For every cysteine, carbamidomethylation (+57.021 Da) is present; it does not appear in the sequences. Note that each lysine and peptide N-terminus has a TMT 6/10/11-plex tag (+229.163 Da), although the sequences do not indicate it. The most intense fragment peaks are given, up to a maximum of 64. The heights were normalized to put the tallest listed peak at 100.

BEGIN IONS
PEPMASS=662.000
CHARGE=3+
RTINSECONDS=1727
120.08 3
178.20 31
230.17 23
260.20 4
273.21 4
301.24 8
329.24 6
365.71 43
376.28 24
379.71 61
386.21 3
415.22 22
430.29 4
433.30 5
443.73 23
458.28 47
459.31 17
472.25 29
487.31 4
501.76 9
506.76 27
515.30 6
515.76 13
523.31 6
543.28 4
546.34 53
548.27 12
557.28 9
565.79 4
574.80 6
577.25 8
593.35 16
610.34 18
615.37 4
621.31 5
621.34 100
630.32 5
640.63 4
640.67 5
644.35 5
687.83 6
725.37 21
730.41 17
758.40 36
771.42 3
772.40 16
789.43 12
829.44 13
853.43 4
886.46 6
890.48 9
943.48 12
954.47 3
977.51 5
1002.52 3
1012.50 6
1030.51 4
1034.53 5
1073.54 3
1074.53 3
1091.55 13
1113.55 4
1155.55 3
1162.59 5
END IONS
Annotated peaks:
376.28 → y1
523.31 → y2
610.34 → y3
725.37 → y4
853.43 → y5
954.47 → y6
1155.55 → y9
329.24 → b1
458.28 → b2
621.34 → b3
758.40 → b4
379.71 → b4^2
829.44 → b5
415.22 → b5^2
886.46 → b6
443.73 → b6^2
943.48 → b7
472.25 → b7^2
1030.51 → b8
515.76 → b8^2
630.32 → b10^2
687.83 → b11^2
459.31 → y2-CH4SO
546.34 → y3-CH4SO
789.43 → y5-CH4SO
890.48 → y6-CH4SO
977.51 → y7-CH4SO
1034.53 → y8-CH4SO
1091.55 → y9-CH4SO
1162.59 → y10-CH4SO
1012.50 → b8-H2O
506.76 → b8-H2O^2
1113.55 → b9-H2O
557.28 → b9-H2O^2
621.31 → b10-H2O^2
301.24 → a1
430.29 → a2
593.35 → a3
730.41 → a4
1002.52 → a8
640.67 → parent-CH4SO^3
230.17 → cleaved tag
Matches: {"VEYHAGGSTQN(deam)SM(ox)K": 0.99}
Monoisotopic mass: 1982.9773 Da
Explained intensity: 79%
Cleavages seen: 13 of 13
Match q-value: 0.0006
Protein's organism: Mus musculus
Measured neutral mass: 1982.978 Da

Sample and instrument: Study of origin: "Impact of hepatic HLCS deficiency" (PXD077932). The sample analysed here came from Mus musculus. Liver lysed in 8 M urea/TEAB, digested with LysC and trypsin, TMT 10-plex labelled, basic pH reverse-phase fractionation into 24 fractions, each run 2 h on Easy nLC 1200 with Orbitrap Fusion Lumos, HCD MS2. The sample: run type: fraction series; material: liver; genotype: Hlcs floxed; time: 24 h fasted; tmt mix: eGFP-injected control and iCre-injected Hlcs liver knockout; fraction: 17. Protease: trypsin. Acquisition details: instrument Orbitrap Fusion Lumos, fragmentation HCD.